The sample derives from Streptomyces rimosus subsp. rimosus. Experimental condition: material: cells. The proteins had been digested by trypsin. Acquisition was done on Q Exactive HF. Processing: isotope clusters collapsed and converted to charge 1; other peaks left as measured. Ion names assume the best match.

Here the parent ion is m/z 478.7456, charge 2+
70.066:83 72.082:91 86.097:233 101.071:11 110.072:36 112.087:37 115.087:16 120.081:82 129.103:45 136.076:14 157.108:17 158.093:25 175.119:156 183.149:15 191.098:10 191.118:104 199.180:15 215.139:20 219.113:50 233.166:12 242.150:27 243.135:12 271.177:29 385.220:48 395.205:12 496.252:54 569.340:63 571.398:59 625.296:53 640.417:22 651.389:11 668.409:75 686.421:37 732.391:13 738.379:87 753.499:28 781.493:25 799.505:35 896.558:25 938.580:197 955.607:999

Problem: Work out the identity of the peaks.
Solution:
imm. L/I: 86.097
y(1): 175.119
a(2): 191.118
y(6): 738.379
imm. F: 120.081
y(4): 496.252
y(5): 625.296
b(2): 219.113
imm. R-NH3: 112.087
y(1)-NH3: 158.093
y(1)-H2O: 157.108
imm. Y: 136.076
y(3): 395.205

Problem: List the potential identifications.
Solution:
#1 AFLETGYR	very high

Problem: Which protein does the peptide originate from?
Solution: Chemotaxis protein (SRIMR7_24215, A0ABY3Z641), residues 141 to 148.